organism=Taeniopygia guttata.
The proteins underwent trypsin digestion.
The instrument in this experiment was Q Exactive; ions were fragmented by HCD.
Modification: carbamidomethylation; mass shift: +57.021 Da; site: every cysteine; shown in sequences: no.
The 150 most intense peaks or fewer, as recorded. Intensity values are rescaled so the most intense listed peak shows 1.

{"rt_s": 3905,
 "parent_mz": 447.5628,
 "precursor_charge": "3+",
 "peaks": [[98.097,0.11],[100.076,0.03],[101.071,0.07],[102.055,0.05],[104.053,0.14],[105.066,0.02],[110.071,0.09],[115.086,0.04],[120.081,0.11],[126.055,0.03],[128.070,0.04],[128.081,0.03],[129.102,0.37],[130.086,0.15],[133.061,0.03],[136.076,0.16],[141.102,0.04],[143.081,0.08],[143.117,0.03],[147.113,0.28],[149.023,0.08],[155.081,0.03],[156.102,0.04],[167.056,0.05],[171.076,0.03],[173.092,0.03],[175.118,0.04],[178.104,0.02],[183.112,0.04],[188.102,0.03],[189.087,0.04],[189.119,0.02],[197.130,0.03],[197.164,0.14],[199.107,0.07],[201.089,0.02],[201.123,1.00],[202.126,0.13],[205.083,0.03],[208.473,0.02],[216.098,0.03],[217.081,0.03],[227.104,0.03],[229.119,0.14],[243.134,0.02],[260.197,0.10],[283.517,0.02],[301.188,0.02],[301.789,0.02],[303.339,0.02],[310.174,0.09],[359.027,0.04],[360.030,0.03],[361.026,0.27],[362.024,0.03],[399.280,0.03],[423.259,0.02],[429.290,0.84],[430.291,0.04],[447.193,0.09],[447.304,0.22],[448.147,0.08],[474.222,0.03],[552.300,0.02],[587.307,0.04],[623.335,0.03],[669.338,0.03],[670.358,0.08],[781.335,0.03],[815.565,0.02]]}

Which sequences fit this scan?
{"SEKEIMAEIYK": "99%"}

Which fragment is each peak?
| m/z | ion |
|---|---|
| 102.055 | imm E |
| 104.053 | imm M |
| 129.102 | y1-18 |
| 130.086 | y1-17 |
| 136.076 | imm Y |
| 147.113 | y1 |
| 173.092 | b3(2+) |
| 189.087 | a2 |
| 217.081 | b2 |
| 310.174 | y2 |
| 423.259 | y3 |
| 474.222 | b4 |
| 552.300 | y4 |
| 587.307 | b5 |
| 623.335 | y5 |